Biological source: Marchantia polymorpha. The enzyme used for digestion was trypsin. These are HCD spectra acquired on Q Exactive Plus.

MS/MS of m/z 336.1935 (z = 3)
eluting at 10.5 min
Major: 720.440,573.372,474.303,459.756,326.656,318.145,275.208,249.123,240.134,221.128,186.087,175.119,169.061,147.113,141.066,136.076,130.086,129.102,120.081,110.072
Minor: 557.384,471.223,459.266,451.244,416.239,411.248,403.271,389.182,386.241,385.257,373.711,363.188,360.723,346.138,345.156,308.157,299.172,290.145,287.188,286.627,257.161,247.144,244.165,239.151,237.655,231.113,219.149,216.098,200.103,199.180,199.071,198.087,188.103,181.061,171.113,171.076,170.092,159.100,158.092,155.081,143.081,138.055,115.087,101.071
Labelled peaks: immonium Q = 101.071; immonium F = 120.081; y1-H2O+ = 129.102; y1-NH3+ = 130.086; y1+ = 147.113; a2+ = 158.092; b2-NH3+ = 169.061; b2+ = 186.087; y4++ = 237.655; y2+ = 275.208; y5++ = 287.188; VAQ internal = 299.172; y6++ = 360.723; y3-H2O+ = 385.257; y3-NH3+ = 386.241; y7++ = 411.248; y8-H2O++ = 459.266; y8-NH3++ = 459.756; y4+ = 474.303; y5+ = 573.372; y6+ = 720.440
Suggested sequence: ANTFVAQKK (prob. 99%)
PTMs: none
Calculated mass: 1005.5607 Da
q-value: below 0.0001
Measured neutral mass: 1005.559 Da